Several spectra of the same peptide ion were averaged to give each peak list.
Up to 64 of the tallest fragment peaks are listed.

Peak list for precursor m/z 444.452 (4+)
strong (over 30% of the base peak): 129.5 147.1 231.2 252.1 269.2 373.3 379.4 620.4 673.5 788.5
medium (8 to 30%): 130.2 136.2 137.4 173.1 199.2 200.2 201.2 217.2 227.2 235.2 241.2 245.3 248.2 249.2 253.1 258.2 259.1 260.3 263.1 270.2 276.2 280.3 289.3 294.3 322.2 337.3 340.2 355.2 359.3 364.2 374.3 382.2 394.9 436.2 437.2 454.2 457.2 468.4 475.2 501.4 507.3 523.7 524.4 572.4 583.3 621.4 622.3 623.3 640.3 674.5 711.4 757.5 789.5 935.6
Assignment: SDHNEGAEFDTAKPEK
Match probability: 99%
Modified residues: none
Formula: C74H111N21O30
Backbone bonds with an ion: 13 of 15
Peak annotations:
ion	m/z
y1	147.1
y2-H2O	258.2
y2	276.2
b3-H2O	322.2
y6^2	337.3
b3	340.2
y3	373.3
y3 isotope	374.3
y10^3	379.4
y7^2	394.9
b4-H2O	436.2
b4	454.2
y4	501.4
y5	572.4
b5	583.3
b6-NH3	623.3
b6	640.3
y6	673.5
y6 isotope	674.5
b7	711.4
y7	788.5
y7 isotope	789.5
y8	935.6

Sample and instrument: The biological source of the sample is Zea mays. How were the ions fragmented? By HCD. MS2 resolution: low (0.5 m/z tolerance).